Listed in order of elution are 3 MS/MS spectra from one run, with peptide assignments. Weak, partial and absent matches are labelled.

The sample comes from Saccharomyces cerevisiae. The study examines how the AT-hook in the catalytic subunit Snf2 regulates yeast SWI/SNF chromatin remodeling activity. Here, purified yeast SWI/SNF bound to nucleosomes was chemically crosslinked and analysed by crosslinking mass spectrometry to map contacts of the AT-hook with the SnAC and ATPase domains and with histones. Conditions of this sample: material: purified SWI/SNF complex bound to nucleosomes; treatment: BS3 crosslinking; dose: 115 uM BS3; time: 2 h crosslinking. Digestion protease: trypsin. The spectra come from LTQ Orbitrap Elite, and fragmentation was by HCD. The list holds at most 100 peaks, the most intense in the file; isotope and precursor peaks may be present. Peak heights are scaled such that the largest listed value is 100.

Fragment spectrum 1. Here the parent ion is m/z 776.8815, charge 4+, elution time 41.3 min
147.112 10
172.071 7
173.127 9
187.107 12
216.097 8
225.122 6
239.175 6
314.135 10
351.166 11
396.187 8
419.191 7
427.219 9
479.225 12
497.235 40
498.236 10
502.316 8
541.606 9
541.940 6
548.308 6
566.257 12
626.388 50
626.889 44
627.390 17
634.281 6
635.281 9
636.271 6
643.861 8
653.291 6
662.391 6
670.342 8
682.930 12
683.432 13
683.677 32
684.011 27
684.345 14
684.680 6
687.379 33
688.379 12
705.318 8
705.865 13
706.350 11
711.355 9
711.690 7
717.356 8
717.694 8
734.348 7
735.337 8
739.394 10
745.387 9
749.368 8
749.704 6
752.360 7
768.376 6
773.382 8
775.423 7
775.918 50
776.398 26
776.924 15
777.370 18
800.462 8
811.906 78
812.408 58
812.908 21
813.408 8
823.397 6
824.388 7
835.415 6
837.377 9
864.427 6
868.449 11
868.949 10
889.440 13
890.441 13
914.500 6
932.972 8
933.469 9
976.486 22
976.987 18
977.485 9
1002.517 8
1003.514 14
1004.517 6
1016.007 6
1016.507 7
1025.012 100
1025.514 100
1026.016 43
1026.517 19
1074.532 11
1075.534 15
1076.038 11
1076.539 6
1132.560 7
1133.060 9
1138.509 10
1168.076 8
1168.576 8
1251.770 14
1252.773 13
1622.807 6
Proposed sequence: (-17.03)-QLGNTSSVANTPSEIPDAHKAEQEDIIEK - 99%
Molecular formula: C131H210N36O51 | Error: +0.7 ppm | Share of listed intensity explained: 61% | Source protein: SWI/SNF complex subunit SWI3 (SWI3, P32591) | Residues: 225-253 | Measured neutral mass: 3103.497 Da
Labelled peaks: y_1 +K = 147.112 | y_4 +IIE = 502.316 | y_9 = 1074.532 | y_11++ +HK = 670.342 | y_12++ +A = 705.865 | y_14 +PD = 1622.807 | y_14++ = 811.906 | y_14+++ = 541.606 | y_15++ +I = 868.449 | y_16++ +E = 932.972 | y_17++ +S = 976.486 | y_18++ +P = 1025.012 | y_18+++ = 683.677 | y_19++ +T = 1075.534 | y_19+++ = 717.356 | y_20++ +N = 1132.560 | y_21++ +A = 1168.076 | b_2 +(-17.03)-QL = 225.122 | b_4 +GN = 396.187 | b_5 +T = 497.235 | b_20++ = 1016.007 | b_5-H2O = 479.225 | b_6-H2O = 566.257 | b_7-H2O = 653.291 | b_8-H2O = 752.360 | b_9-H2O = 823.397 | b_9-NH3 = 824.388 | internal-GN = 172.071 | internal-SV = 187.107 | internal-NT = 216.097 | internal-PSE = 314.135 | internal-PSEI = 427.219 | b_5 M+1 = 498.236 | y_14+++ M+1 = 541.940 | y_18+++ M+1 = 684.011 | y_18+++ M+2 = 684.345 | y_18+++ M+3 = 684.680 | y_19+++ M+1 = 717.694 | y_14++ M+1 = 812.408 | y_14++ M+2 = 812.908 | y_14++ M+3 = 813.408 | y_15++ M+1 = 868.949 | y_16++ M+1 = 933.469 | y_17++ M+1 = 976.987 | y_17++ M+2 = 977.485 | b_20++ M+1 = 1016.507 | y_18++ M+1 = 1025.514 | y_18++ M+2 = 1026.016 | y_18++ M+3 = 1026.517 | y_19++ M+1 = 1076.038 | y_19++ M+2 = 1076.539 | y_20++ M+1 = 1133.060 | y_21++ M+1 = 1168.576

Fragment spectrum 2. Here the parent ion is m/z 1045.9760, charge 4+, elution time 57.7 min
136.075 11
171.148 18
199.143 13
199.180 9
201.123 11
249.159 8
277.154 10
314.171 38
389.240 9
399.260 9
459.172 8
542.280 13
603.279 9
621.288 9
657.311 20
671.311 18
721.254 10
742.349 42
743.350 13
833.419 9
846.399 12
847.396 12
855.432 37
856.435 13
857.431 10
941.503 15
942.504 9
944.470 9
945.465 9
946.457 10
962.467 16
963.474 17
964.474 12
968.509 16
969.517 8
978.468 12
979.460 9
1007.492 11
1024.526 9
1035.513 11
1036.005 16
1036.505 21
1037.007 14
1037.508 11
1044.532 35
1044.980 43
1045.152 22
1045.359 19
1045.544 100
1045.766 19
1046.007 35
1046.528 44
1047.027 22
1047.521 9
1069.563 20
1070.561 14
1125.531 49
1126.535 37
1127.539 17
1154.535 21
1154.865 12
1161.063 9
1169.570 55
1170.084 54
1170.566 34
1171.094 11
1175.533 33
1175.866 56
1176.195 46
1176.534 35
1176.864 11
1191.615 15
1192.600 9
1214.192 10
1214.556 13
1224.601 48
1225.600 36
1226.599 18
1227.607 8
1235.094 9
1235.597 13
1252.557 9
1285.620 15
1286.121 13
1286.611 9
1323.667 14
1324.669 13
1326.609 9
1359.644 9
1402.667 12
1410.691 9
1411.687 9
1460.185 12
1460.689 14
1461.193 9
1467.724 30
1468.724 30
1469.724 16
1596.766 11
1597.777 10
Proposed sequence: VVDIDDPDM(+15.99)M(+15.99)VDSFTMPNISHSNIDYQTLLANSDHAK - 98%
Molecular formula: C177H274N46O65S3 | Error: +0.9 ppm | Share of listed intensity explained: 36% | Source protein: Transcription regulatory protein SNF2 (SNF2, P22082) | Residues: 440-476 | Measured neutral mass: 4179.875 Da
Labelled peaks: y_6 = 671.311 | y_7 +A = 742.349 | y_8 +L = 855.432 | y_9 +L = 968.509 | y_10 +T = 1069.563 | y_18++ = 1007.492 | y_21++ +PNI = 1169.570 | y_22++ +M = 1235.094 | y_23++ +T = 1285.620 | y_25++ +SF = 1402.667 | y_26++ +D = 1460.185 | y_31+++ = 1175.533 | b_2 +VV = 199.143 | b_3 +D = 314.171 | b_5 +ID = 542.280 | b_6 +D = 657.311 | y_2-NH3 = 201.123 | y_21-NH3++ = 1161.063 | a_2 = 171.148 | internal-TLLA = 399.260 | internal-DIDD = 459.172 | internal-PDM(+15.99)M(+15.99)VD = 721.254 | imm(Y) = 136.075 | y_7 M+1 = 743.350 | y_8 M+1 = 856.435 | y_8 M+2 = 857.431 | y_9 M+1 = 969.517 | y_10 M+1 = 1070.561 | y_31+++ M+1 = 1175.866 | y_31+++ M+2 = 1176.195 | y_31+++ M+3 = 1176.534 | y_22++ M+1 = 1235.597 | y_23++ M+1 = 1286.121 | y_26++ M+1 = 1460.689 | y_26++ M+2 = 1461.193

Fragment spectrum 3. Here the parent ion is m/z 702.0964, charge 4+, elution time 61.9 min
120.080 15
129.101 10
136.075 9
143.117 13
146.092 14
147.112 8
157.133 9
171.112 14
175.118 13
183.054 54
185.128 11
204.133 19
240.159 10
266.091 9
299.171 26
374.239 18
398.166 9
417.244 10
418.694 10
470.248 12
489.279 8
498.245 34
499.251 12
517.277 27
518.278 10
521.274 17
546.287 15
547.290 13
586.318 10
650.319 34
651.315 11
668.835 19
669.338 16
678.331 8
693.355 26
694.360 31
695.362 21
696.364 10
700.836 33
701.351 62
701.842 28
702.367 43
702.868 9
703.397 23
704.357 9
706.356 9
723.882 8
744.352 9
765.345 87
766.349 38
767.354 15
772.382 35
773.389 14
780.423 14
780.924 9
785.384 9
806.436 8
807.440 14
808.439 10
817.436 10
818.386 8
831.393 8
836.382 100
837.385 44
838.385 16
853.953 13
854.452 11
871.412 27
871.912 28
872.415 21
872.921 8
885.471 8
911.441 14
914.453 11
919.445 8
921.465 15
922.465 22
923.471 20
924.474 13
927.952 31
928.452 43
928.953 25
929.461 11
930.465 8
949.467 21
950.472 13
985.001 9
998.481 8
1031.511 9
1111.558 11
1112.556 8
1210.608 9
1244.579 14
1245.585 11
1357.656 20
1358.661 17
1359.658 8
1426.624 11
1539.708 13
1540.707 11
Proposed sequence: unassigned
Measured neutral mass: 2804.356 Da